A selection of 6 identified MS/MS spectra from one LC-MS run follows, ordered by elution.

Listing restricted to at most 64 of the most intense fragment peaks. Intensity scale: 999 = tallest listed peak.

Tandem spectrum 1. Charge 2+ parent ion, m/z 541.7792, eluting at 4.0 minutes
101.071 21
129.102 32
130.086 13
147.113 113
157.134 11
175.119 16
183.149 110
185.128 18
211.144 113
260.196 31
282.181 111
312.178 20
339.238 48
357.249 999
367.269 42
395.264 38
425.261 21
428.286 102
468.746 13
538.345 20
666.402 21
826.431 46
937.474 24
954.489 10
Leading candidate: GAQC(cam)QLLHR
Match confidence: 90%
Next best: n/a
Calculated mass: 1081.5451 Da
Assigned peaks: 826.431 (y6+), 937.474 (y7-NH3+), 666.402 (y5+), 425.261 (y3+), 101.071 (a2+), 538.345 (y4+), 312.178 (y2+), 175.119 (y1+), 954.489 (y7+)

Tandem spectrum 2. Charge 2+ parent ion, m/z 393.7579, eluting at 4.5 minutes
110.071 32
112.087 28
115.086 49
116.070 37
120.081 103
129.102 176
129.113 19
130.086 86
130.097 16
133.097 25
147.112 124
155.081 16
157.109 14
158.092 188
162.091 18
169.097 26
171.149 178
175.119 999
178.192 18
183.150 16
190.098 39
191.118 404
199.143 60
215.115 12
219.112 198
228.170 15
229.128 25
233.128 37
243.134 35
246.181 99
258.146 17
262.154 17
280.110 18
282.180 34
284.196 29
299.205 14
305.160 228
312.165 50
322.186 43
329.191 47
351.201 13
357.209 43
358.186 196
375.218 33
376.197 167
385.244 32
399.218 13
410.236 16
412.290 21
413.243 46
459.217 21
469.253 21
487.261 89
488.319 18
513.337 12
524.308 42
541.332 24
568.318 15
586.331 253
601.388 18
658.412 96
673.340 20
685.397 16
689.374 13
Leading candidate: KGLIEVK
Match confidence: 90%
Next best: n/a
Calculated mass: 785.5011 Da
Assigned peaks: 129.102 (y1-H2O+), 147.112 (y1+), 246.181 (y2+), 658.412 (y6+), 130.086 (y1-NH3+), 357.209 (y3-H2O+), 524.308 (b5-NH3+), 282.180 (b3-NH3+), 375.218 (y3+), 385.244 (parent-NH3++), 169.097 (b2-NH3+), 541.332 (b5+), 412.290 (b4+), 601.388 (y5+), 228.170 (y2-H2O+), 299.205 (b3+), 513.337 (a5+)

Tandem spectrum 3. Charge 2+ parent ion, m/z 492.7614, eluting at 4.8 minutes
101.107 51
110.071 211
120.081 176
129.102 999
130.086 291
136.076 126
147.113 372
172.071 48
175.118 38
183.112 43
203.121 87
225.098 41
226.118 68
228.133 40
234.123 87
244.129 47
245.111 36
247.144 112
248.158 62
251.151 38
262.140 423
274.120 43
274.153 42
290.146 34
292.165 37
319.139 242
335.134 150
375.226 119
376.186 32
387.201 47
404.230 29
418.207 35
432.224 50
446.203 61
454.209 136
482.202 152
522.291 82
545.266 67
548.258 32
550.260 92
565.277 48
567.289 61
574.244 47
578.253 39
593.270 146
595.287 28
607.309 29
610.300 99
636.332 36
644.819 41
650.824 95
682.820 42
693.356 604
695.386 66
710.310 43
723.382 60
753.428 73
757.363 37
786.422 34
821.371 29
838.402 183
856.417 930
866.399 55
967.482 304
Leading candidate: KYGNFIDK
Match confidence: 99%
Next best: n/a
Calculated mass: 983.5076 Da
Assigned peaks: 129.102 (y1-H2O+), 856.417 (y7+), 693.356 (y6+), 262.140 (y2+), 147.113 (y1+), 130.086 (y1-NH3+), 319.139 (int(GNF)), 838.402 (b7+), 120.081 (imm. F), 482.202 (int(YGNF)), 335.134 (int(YGN)), 593.270 (b5-NH3+), 136.076 (imm. Y), 375.226 (y3+), 610.300 (b5+), 522.291 (y4+), 695.386 (a6+), 446.203 (b4-NH3+), 723.382 (b6+), 101.107 (a1+), 432.224 (int(GNFI)), 172.071 (int(GN)), 244.129 (y2-H2O+), 274.153 (b2-H2O+), 292.165 (b2+), 636.332 (y5+), 245.111 (y2-NH3+), 376.186 (int(FID)), 821.371 (b7-NH3+)

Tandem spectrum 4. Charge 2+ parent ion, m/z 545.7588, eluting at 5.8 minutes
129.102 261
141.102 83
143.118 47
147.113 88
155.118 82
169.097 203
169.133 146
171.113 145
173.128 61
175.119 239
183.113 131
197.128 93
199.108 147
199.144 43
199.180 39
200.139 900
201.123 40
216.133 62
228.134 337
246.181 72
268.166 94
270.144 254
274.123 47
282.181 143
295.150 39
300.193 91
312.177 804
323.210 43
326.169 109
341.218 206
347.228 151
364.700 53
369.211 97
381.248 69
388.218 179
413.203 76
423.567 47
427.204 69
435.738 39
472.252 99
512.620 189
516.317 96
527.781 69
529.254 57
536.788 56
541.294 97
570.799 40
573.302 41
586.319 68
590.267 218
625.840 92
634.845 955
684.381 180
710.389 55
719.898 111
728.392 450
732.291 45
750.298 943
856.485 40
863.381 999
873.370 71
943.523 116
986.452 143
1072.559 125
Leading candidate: NLLC(cam)YDHR
Match confidence: 99%
Next best: n/a
Calculated mass: 1089.5026 Da
Assigned peaks: 863.381 (y6+), 750.298 (y5+), 200.139 (a2+), 312.177 (y2+), 228.134 (b2+), 175.119 (y1+), 590.267 (y4+), 341.218 (b3+), 427.204 (y3+), 274.123 (int(LC(cam))), 732.291 (y5-H2O+), 323.210 (b3-H2O+), 295.150 (y2-NH3+)

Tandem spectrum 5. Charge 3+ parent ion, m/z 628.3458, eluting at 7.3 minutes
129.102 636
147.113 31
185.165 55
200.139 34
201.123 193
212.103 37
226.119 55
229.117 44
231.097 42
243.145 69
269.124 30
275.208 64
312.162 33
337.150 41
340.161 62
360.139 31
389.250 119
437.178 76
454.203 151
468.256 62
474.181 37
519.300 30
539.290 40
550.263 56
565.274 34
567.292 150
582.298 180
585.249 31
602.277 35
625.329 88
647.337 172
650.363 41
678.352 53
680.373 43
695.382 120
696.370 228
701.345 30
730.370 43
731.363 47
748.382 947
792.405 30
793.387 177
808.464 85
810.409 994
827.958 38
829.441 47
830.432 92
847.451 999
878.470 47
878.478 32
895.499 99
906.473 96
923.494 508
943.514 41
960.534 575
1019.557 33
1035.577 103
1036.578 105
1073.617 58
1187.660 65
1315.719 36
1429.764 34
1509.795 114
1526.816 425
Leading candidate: DLKPNGANILVTEENKK
Match confidence: 99%
Next best: n/a
Calculated mass: 1882.0160 Da
Assigned peaks: 847.451 (y7+), 810.409 (b8+), 748.382 (y6+), 129.102 (y1-H2O+), 960.534 (y8+), 923.494 (b9+), 1526.816 (y14+), 696.370 (b7+), 201.123 (a2+), 793.387 (b8-NH3+), 647.337 (y5+), 454.203 (int(PNGAN)), 567.292 (int(PNGANI)), 389.250 (y3+), 1509.795 (y14-NH3+), 1036.578 (b10+), 895.499 (a9+), 906.473 (b9-NH3+), 830.432 (y7-NH3+), 625.329 (b6+), 243.145 (int(NK)), 1187.660 (y10+), 275.208 (y2+), 340.161 (int(PNGA)), 1073.617 (y9+), 678.352 (b7-H2O+), 829.441 (y7-H2O+), 731.363 (y6-NH3+), 229.117 (b2+), 730.370 (y6-H2O+), 231.097 (int(TE)), 943.514 (y8-NH3+), 827.958 (y15++), 474.181 (int(TEEN)), 212.103 (int(PN)), 1315.719 (y12+), 1429.764 (y13+), 1019.557 (b10-NH3+), 360.139 (int(TEE)), 147.113 (y1+), 269.124 (int(PNG)), 792.405 (b8-H2O+)

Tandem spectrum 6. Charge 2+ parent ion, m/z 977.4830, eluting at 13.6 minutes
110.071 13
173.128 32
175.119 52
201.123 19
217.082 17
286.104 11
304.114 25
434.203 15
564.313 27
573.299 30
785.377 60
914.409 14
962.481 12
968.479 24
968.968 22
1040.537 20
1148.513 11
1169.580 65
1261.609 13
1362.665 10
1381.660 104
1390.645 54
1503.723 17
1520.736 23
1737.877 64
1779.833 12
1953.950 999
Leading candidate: SESIRPDEFSLEIFER
Match confidence: 99%
Next best: n/a
Calculated mass: 1952.9480 Da
Assigned peaks: 1953.950 (parent+), 1381.660 (y11+), 1169.580 (y9+), 1737.877 (y14+), 785.377 (b7+), 1390.645 (b12+), 175.119 (y1+), 573.299 (b5+), 564.313 (y4+), 304.114 (b3+), 968.479 (parent-H2O++), 1520.736 (y12-NH3+), 968.968 (parent-NH3++), 1040.537 (y8+), 217.082 (b2+), 1503.723 (b13+), 434.203 (y3-NH3+), 1261.609 (b11+), 1779.833 (b15+), 286.104 (b3-H2O+), 1148.513 (b10+)

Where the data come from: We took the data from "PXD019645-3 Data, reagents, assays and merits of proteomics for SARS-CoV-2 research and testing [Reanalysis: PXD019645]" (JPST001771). Conditions of this sample: material: cells. Proteins were digested with trypsin. The instrument used was Orbitrap Fusion Lumos.